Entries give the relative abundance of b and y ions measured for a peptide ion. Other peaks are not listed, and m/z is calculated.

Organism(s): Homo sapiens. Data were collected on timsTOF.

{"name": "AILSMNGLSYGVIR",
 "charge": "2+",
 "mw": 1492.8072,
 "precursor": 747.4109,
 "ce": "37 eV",
 "mz": [288.203, 298.213, 385.245, 387.271, 444.293, 516.285, 607.356, 630.328, 687.349, 694.388, 800.433, 807.472, 864.494, 978.537, 1109.577, 1196.609, 1309.693],
 "abundance": [346, 624, 1000, 296, 333, 358, 586, 494, 519, 395, 241, 309, 358, 790, 759, 235, 624],
 "annotation": ["y2", "b3", "b4", "y3", "y4", "b5", "y5", "b6", "b7", "y6", "b8", "y7", "y8", "y9", "y10", "y11", "y12"]}

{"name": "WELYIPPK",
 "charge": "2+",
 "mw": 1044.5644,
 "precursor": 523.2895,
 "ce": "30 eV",
 "mz": [244.166, 316.129, 341.218, 429.213, 454.302, 592.277, 617.366, 705.361, 730.450, 802.413, 859.492, 899.466],
 "abundance": [152, 144, 1000, 140, 119, 70, 234, 109, 135, 169, 227, 47],
 "annotation": ["y2", "b2", "y3", "b3", "y4", "b4", "y5", "b5", "y6", "b6", "y7", "b7"]}

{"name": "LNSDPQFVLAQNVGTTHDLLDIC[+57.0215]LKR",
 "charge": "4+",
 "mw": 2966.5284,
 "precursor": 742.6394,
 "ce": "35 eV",
 "mz": [228.134, 315.166, 416.298, 430.193, 515.807, 527.246, 573.321, 576.329, 641.850, 655.305, 689.413, 742.898, 771.409, 802.373, 804.440, 820.943, 877.965, 901.441, 917.524, 941.994, 977.512, 1014.525, 1030.608, 1034.054, 1083.589, 1085.563, 1140.069, 1145.635, 1157.123, 1221.152, 1327.664, 1383.741, 1484.789],
 "abundance": [314, 297, 121, 814, 281, 330, 458, 556, 314, 242, 327, 471, 827, 307, 274, 1000, 340, 363, 248, 294, 160, 281, 203, 245, 278, 382, 435, 98, 323, 281, 193, 229, 114],
 "annotation": ["b2", "b3", "y3", "b4", "y8(2+)", "b5", "y9(2+)", "y4", "y10(2+)", "b6", "y5", "y12(2+)", "y13(2+)", "b7", "y6", "y14(2+)", "y15(2+)", "b8", "y7", "y16(2+)", "y17(2+)", "b9", "y8", "y18(2+)", "y19(2+)", "b10", "b21(2+)", "y9", "y20(2+)", "y21(2+)", "b12", "y11", "y12"]}

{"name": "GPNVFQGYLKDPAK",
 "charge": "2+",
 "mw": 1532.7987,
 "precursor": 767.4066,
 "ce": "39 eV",
 "mz": [269.124, 315.203, 368.193, 430.230, 515.261, 558.325, 643.320, 671.409, 700.341, 834.472, 863.405, 891.493, 976.489, 1019.552, 1104.584, 1166.620, 1219.611, 1265.689, 1316.663, 1387.700],
 "abundance": [464, 1000, 441, 523, 612, 257, 322, 184, 260, 109, 204, 359, 234, 237, 168, 250, 296, 197, 174, 184],
 "annotation": ["b3", "y3", "b4", "y4", "b5", "y5", "b6", "y6", "b7", "y7", "b8", "y8", "b9", "y9", "b10", "y10", "b11", "y11", "b12", "b13"]}

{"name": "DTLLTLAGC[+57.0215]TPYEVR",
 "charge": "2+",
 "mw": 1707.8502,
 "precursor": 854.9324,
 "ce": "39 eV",
 "mz": [217.082, 274.187, 330.166, 403.230, 443.250, 544.298, 566.293, 657.382, 663.346, 728.419, 764.394, 785.440, 924.424, 945.471, 981.446, 1046.519, 1052.483, 1165.567, 1266.615, 1379.699, 1435.677],
 "abundance": [123, 217, 600, 180, 163, 158, 247, 388, 546, 763, 403, 128, 244, 109, 600, 81, 1000, 477, 269, 126, 109],
 "annotation": ["b2", "y2", "b3", "y3", "b4", "b5", "y4", "b6", "y5", "b7", "y6", "b8", "y7", "b9", "y8", "b10", "y9", "y10", "y11", "y12", "b13"]}

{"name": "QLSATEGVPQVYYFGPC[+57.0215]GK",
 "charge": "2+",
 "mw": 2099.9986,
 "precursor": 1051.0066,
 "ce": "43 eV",
 "mz": [518.239, 786.399, 828.371, 1011.511, 1110.579, 1315.614],
 "abundance": [562, 521, 323, 1000, 469, 990],
 "annotation": ["y5", "b8", "y7", "b10", "b11", "y11"]}

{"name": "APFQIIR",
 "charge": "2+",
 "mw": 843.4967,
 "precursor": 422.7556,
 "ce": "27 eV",
 "mz": [288.203, 316.166, 401.287, 444.224, 529.346, 557.308, 676.414, 773.467],
 "abundance": [260, 161, 438, 214, 497, 234, 1000, 229],
 "annotation": ["y2", "b3", "y3", "b4", "y4", "b5", "y5", "y6"]}

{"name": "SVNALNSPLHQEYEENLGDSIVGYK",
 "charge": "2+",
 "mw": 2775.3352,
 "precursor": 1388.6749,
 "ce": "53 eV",
 "mz": [367.198, 466.266, 579.350, 838.430, 1161.601, 1323.643],
 "abundance": [1000, 920, 898, 307, 341, 489],
 "annotation": ["y3", "y4", "y5", "y8", "b11", "y12"]}

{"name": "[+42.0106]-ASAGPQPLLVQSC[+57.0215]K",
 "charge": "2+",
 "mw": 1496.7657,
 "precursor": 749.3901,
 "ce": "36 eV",
 "mz": [272.124, 307.143, 329.146, 394.175, 426.198, 522.234, 554.257, 621.302, 651.310, 734.387, 764.394, 847.471, 877.478, 944.523, 976.546, 1072.582, 1104.605, 1169.635, 1191.637, 1226.656, 1297.693],
 "abundance": [489, 557, 682, 636, 284, 989, 443, 523, 188, 631, 511, 358, 432, 1000, 216, 523, 477, 341, 250, 273, 227],
 "annotation": ["b3", "y2", "b4", "y3", "b5", "y4", "b6", "y5", "b7", "y6", "b8", "y7", "b9", "y8", "b10", "y9", "b11", "y10", "b12", "y11", "y12"]}